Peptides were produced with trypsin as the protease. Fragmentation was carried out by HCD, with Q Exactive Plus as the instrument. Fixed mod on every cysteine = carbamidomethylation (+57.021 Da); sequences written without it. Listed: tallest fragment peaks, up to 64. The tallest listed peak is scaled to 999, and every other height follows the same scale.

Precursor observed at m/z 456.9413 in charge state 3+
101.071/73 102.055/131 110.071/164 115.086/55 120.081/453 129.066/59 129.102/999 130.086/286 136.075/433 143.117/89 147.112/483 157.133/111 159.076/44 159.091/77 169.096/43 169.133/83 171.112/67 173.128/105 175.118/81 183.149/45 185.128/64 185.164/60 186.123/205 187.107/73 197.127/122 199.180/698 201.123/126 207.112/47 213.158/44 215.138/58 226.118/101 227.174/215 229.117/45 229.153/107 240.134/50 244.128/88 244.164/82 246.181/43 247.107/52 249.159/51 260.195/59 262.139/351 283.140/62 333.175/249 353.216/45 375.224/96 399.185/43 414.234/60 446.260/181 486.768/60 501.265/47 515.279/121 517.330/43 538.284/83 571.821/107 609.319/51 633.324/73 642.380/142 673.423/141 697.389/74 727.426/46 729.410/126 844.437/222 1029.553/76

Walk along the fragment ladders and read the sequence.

Neutral precursor mass: 1367.802 Da, from m/z 456.9413 at charge 3+.

y-ion ladder, read starting at the C-terminus, from H2O plus a proton (19.018):
y1 147.112: +128.094 = K
y2 262.139: +115.027 = D
y3 333.175: +71.036 = A
y4 446.260: +113.085 = L/I
y6 642.380: +196.120 = perhaps P + V (order unknown)
y7 729.410: +87.030 = S
y8 844.437: +115.027 = D
y10 1029.553: +185.116 = perhaps G + K (order unknown)
Going from the last y ion to the whole peptide (MH+): 339.26 = a gap, not read here

b series (read from the N-terminus; start 1.007, a proton):
b2 227.174: +226.167 = maybe L/I + L/I
b? 727.426: +500.252 = a gap, not read here

b 227.174 plus y 1029.553 differs from the neutral mass plus two protons by 113.09 = L/I

The steps fix {226.167}L{185.116}DS{196.120}LADK, where a mass stands for residues that they leave open. I and L are not distinguished.

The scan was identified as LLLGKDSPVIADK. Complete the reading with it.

226.167 Da is LL, whose residues add up to 226.168.
185.116 Da is GK, whose residues add up to 185.116.
196.120 Da is PV, whose residues add up to 196.121.
Peptide mass: 1367.802 Da (calculated).

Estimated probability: 99%
Assignments:
129.102 y1-H2O
199.180 a2
147.112 y1
262.139 y2
130.086 y1-NH3
333.175 y3
844.437 y8
227.174 b2
446.260 y4
642.380 y6
729.410 y7
515.279 y10^2
571.821 y11^2
244.128 y2-H2O
1029.553 y10
414.234 int. LGKD
486.768 y9^2
727.426 b7
399.185 int. DSPV